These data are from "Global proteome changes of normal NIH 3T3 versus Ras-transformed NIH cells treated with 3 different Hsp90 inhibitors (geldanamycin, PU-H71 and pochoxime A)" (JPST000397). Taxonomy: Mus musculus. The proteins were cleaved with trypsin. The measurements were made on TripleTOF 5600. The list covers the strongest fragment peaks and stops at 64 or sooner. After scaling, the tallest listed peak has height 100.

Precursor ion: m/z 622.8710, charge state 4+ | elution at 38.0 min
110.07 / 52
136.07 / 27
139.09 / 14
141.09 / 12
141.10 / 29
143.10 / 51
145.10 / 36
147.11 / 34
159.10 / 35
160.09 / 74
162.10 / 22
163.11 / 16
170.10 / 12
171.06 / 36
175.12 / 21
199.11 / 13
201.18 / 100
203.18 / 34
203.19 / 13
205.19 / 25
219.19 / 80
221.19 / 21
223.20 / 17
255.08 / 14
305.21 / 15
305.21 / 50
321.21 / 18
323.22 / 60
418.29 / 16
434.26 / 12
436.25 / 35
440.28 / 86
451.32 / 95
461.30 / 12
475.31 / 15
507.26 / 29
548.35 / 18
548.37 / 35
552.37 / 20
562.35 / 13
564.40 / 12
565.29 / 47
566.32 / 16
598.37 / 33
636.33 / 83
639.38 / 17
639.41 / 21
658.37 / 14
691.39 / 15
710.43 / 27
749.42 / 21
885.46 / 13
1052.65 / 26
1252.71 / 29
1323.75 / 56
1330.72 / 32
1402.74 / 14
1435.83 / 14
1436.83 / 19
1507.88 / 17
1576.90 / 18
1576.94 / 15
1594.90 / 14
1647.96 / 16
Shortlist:
  (itraq8)-SDLK(itraq8)AEALASAIASTK(itraq8), firm
Precursor error: -5.1 ppm
Cleavages seen: 11 of 15
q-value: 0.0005
From protein: Armadillo repeat-containing protein 1 (Armc1, Q9D7A8)
Residues: 189-204
Organism: Mus musculus
Neutral mass: 2487.455 Da
Marked peaks: tag ion 305.21, y1 451.32, b2 507.26, y2 552.37, b5++ 562.35, y3 639.41, y4 710.43, b4 1052.65, b6 1252.71, b7 1323.75, y12 1436.83, b9 1507.88, b10-H2O 1576.90, b10 1594.90, b11-H2O 1647.96